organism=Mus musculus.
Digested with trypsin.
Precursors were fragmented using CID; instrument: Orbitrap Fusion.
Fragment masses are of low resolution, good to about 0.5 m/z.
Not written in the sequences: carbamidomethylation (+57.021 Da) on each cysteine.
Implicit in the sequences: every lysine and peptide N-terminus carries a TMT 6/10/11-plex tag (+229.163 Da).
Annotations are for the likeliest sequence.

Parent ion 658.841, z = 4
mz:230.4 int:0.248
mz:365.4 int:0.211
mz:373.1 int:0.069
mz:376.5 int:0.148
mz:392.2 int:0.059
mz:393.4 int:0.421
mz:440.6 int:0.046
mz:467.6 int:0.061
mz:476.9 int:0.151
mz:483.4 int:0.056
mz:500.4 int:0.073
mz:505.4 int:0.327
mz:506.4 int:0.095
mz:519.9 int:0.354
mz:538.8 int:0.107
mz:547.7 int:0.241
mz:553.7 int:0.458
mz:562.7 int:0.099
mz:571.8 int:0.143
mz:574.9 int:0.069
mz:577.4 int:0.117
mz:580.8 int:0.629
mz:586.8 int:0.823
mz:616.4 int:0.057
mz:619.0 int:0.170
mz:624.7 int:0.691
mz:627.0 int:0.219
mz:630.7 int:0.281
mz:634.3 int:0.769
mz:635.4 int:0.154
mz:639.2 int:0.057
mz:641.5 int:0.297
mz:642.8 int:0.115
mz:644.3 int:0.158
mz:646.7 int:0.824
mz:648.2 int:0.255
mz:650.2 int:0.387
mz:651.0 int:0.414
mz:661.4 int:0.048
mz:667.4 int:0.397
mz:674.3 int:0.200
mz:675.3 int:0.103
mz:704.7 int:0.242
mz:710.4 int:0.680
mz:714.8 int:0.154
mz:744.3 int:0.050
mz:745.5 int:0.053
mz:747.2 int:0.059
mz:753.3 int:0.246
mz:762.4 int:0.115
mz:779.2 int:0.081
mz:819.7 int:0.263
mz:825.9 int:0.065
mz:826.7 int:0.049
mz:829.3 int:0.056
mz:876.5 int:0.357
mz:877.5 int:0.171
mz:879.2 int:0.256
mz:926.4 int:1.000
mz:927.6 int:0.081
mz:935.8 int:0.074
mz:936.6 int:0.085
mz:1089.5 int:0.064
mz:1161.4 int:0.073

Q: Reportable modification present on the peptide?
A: No modifications to list.

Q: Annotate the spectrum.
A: y1 +K at 376.5; y2 +E at 505.4; y3 +E at 634.3; y4 +Q at 762.4; y7²⁺ +TVN at 538.8; b5 at 674.3; b10²⁺ at 714.8; b10³⁺ at 476.9; b11²⁺ +E at 779.2; b11³⁺ at 519.9; b12²⁺ +T at 829.3; b12³⁺ at 553.7; b15³⁺ +VNQ at 667.4; b16³⁺ +E at 710.4; b17³⁺ +E at 753.3; y3-H2O at 616.4; y4-NH3 at 745.5; y11³⁺ or b13³⁺ at 586.8; b14³⁺ or y12³⁺ at 624.7; y5 or b7 at 876.5; y11²⁺ or b13²⁺ at 879.2; y2 iso1 at 506.4; y3 iso1 at 635.4; b5 iso1 at 675.3

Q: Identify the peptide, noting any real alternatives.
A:
- GSQGDSDGKHETVNQEEK, probability 0.99